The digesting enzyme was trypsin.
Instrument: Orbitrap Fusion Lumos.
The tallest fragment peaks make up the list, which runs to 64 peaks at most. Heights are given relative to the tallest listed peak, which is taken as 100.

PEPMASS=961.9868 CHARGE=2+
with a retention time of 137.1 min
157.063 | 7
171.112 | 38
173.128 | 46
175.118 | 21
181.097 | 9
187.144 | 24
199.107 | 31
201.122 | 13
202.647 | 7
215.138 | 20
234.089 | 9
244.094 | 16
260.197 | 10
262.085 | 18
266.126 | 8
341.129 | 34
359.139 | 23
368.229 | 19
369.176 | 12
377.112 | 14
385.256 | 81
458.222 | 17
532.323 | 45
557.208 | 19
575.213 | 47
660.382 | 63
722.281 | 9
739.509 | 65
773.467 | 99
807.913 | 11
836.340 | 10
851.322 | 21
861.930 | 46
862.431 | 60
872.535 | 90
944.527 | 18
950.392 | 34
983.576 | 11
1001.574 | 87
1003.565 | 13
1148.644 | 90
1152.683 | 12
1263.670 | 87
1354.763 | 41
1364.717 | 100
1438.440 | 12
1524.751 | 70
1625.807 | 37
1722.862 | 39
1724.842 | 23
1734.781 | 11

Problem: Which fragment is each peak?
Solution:
175.118,y1
385.256,y3
532.323,y4
660.382,y5
773.467,y6
872.535,y7
1001.574,y8
1148.644,y9
1263.670,y10
1364.717,y11
1524.751,y12
1625.807,y13
1722.862,y14
861.930,y14 2+
201.122,b2
368.229,y3-NH3
173.128,a2
171.112,int PT-CO
181.097,int PT-H2O
199.107,int PT
234.089,int TC[+57.0215]-CO
262.085,int TC[+57.0215]
341.129,int PTC[+57.0215]-H2O
359.139,int PTC[+57.0215]
377.112,int C[+57.0215]TD
575.213,int PTC[+57.0215]TD
722.281,int PTC[+57.0215]TDF
862.431,y14 2+ 13C

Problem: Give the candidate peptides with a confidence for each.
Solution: SIPTC[+57.0215]TDFEVIQFPLR
ID confidence: 99%

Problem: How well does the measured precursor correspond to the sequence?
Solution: theoretical_mz=961.9877; error=-0.9 ppm.

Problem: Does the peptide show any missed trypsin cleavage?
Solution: There are none.

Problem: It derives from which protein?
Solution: SPARC-like protein 1 (SPARCL1, Q14515), residues 511 to 526.